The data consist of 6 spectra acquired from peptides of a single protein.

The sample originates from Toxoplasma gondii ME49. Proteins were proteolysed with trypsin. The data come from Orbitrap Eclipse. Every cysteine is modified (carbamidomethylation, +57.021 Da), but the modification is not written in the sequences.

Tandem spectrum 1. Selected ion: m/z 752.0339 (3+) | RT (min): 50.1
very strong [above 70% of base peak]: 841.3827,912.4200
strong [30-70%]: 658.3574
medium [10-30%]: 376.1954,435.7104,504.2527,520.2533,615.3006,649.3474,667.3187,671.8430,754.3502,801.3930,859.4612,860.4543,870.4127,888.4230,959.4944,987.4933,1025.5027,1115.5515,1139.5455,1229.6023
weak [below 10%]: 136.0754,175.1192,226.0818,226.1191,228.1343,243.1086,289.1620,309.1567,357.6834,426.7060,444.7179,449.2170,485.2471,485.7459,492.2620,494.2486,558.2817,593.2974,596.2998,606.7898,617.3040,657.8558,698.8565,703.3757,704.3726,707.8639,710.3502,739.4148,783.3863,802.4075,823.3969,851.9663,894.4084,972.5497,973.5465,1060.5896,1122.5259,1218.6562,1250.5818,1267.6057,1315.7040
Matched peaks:
175.1192,y1 +R
289.1620,y3 +GG
376.1954,y4 +S
504.2527,y5 +Q
667.3187,y6 +Y
754.3502,y7 +S
841.3827,y8 +S
912.4200,y9 +A
1025.5027,y10 +L
1139.5455,y11 +N
1267.6057,y12 +Q
449.2170,b3 +YRE
520.2533,b4 +A
617.3040,b5 +P
309.1567,b5^2+
357.6834,b6^2+ +P
801.3930,b7 +S
888.4230,b8 +S
444.7179,b8^2+
987.4933,b9 +V
494.2486,b9^2+
1115.5515,b10 +Q
558.2817,b10^2+
1229.6023,b11 +N
615.3006,b11^2+
671.8430,b12^2+ +L
894.4084,y9-H2O
1122.5259,y11-NH3
1250.5818,y12-NH3
783.3863,b7-H2O
870.4127,b8-H2O
435.7104,b8-H2O^2+
485.2471,b9-H2O^2+
606.7898,b11-NH3^2+
492.2620,a4
959.4944,a9
228.1343,internal VQ
243.1086,internal QN
136.0754,Y immonium
Best candidate: YREAPPSSVQNLASSYQSGGR (prob. 0.99)

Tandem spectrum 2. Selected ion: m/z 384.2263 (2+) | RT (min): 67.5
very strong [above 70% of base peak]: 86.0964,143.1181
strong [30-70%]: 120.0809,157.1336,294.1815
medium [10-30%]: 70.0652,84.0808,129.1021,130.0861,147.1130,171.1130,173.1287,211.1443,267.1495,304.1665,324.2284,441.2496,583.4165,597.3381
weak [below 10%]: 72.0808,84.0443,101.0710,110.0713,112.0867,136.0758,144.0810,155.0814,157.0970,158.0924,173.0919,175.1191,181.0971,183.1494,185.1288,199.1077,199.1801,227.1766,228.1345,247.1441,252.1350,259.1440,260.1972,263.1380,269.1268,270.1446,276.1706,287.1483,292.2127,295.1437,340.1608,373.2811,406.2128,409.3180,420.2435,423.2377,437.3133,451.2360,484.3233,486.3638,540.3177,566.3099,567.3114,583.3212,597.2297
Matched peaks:
147.1130,y1 +K
294.1815,y2 +F
441.2496,y3 +F
540.3177,y4 +V
597.3381,y5 +G
171.1130,b2 +GL
228.1345,b3 +G
129.1021,y1-H2O
130.0861,y1-NH3
276.1706,y2-H2O
423.2377,y3-H2O
143.1181,a2
157.0970,internal GV
247.1441,internal VF
267.1495,internal FF-CO
295.1437,internal FF
304.1665,internal GVF
451.2360,internal GVFF
72.0808,V immonium
84.0808,K-NH3 immonium
86.0964,L/I immonium
120.0809,F immonium
Best candidate: GLGVFFK (prob. 0.99)

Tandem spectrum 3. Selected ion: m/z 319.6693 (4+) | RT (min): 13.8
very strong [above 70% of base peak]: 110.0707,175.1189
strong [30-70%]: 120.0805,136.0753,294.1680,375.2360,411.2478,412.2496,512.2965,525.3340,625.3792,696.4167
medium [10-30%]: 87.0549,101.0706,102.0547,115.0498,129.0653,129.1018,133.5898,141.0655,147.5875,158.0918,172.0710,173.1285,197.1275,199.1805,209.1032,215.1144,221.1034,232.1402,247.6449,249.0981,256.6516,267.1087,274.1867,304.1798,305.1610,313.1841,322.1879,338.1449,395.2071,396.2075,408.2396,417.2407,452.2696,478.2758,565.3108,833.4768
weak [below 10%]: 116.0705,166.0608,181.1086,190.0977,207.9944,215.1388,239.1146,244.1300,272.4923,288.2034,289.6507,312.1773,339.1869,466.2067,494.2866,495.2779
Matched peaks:
175.1189,y1 +R
274.1867,y2 +V
375.2360,y3 +T
512.2965,y4 +H
256.6516,y4^2+
625.3792,y5 +L
696.4167,y6 +A
833.4768,y7 +H
417.2407,y7^2+
129.0653,b2 +AG
494.2866,y4-H2O
247.6449,y4-H2O^2+
408.2396,y7-H2O^2+
101.0706,a2
158.0918,a3
172.0710,internal GGG
322.1879,internal HAL
338.1449,internal AEH
102.0547,E immonium
110.0707,H immonium
Best candidate: AGGGAEHALHTVR (prob. 0.99)

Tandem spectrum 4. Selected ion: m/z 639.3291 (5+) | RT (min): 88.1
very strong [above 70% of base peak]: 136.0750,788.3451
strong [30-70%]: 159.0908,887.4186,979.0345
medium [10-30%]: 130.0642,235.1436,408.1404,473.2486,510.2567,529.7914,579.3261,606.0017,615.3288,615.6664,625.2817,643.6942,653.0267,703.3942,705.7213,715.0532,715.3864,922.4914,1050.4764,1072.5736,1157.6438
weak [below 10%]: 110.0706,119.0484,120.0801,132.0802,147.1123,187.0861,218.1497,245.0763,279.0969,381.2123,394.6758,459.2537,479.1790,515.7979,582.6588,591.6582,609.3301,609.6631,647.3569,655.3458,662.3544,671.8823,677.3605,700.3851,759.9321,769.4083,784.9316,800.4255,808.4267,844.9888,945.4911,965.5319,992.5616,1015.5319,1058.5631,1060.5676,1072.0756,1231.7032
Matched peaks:
147.1123,y1 +K
218.1497,y2 +A
381.2123,y3 +Y
510.2567,y4 +E
625.2817,y5 +D
788.3451,y6 +Y
394.6758,y6^2+
887.4186,y7 +V
1050.4764,y8 +Y
808.4267,b8
945.4911,b9 +H
473.2486,b9^2+
1058.5631,b10 +L
529.7914,b10^2+
1157.6438,b11 +V
579.3261,b11^2+
671.8823,b13^2+ +GK
784.9316,b15^2+ +PE
591.6582,b17^3+ +GF
922.4914,b18^2+ +A
615.3288,b18^3+
979.0345,b19^2+ +L
653.0267,b19^3+
1072.0756,b20^2+ +W
715.0532,b20^3+
769.4083,b21^3+ +Y
245.0763,internal DE
279.0969,internal YD
408.1404,internal YDE
479.1790,internal DEYA
110.0706,H immonium
120.0801,F immonium
136.0750,Y immonium
159.0908,W immonium
615.6664,b18^3+ isotope
715.3864,b20^3+ isotope
1072.5736,b20^2+ isotope
Best candidate: APRPGEVTHLVGKPEGFALWYVYDEYAK (prob. 0.99)

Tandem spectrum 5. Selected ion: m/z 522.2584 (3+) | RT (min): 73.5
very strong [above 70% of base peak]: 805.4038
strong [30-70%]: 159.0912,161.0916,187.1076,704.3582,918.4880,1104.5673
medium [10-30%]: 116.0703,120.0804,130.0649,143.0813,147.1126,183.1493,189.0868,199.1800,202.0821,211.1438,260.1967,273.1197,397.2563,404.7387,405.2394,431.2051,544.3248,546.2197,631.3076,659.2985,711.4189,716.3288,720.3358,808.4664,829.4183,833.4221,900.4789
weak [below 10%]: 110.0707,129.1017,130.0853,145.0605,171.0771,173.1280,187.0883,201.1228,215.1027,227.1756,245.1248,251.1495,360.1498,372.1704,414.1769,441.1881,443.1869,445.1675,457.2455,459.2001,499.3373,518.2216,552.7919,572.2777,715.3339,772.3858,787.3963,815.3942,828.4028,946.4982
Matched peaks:
147.1126,y1 +K
260.1967,y2 +L
397.2563,y3 +H
544.3248,y4 +F
704.3582,y5 +C
805.4038,y6 +T
918.4880,y7 +L
1104.5673,y8 +W
552.7919,y8^2+
189.0868,b2 +TS
129.1017,y1-H2O
130.0853,y1-NH3
787.3963,y6-H2O
900.4789,y7-H2O
171.0771,b2-H2O
443.1869,b6-H2O
161.0916,a2
145.0605,internal SG
202.0821,internal SGG
251.1495,internal HL
273.1197,internal SGGA
445.1675,internal CFH
110.0707,H immonium
120.0804,F immonium
159.0912,W immonium
Best candidate: TSSGGAWLTCFHLK (prob. 0.99)

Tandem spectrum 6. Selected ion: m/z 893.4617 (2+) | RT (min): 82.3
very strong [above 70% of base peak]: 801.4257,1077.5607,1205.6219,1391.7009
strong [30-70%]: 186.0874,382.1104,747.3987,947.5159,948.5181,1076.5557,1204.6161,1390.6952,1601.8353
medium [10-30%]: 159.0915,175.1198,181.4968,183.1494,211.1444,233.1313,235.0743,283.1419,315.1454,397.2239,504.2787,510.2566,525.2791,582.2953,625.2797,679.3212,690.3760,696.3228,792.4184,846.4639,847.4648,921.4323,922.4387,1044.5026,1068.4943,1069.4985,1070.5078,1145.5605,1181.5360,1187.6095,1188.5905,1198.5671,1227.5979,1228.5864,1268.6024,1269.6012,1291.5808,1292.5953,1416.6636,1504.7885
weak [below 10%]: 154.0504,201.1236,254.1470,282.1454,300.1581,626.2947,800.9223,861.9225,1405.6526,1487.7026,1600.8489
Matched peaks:
175.1198,y1 +R
504.2787,y4 +ELS
690.3760,y6 +SV
747.3987,y7 +G
846.4639,y8 +V
947.5159,y9 +T
1076.5557,y10 +E
1204.6161,y11 +Q
1390.6952,y12 +W
1600.8489,y14 +PL
800.9223,y14^2+
186.0874,b2 +GQ
283.1419,b3 +P
582.2953,b5 +LW
1187.6095,y11-NH3
792.4184,y14-NH3^2+
922.4387,b8-H2O
397.2239,internal PLW
525.2791,internal QPLW
159.0915,W immonium
Best candidate: GQPLWQETVGSVELSR (prob. 0.99)

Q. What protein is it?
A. Lectin family protein (TGME49_258950, S8F149).

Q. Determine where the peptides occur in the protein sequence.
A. YREAPPSSVQNLASSYQSGGR (86-106), GQPLWQETVGSVELSR (157-172), APRPGEVTHLVGKPEGFALWYVYDEYAK (248-275), GLGVFFK (298-304), TSSGGAWLTCFHLK (368-381), AGGGAEHALHTVR (538-550).

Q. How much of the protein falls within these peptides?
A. 99/646 residues (15%).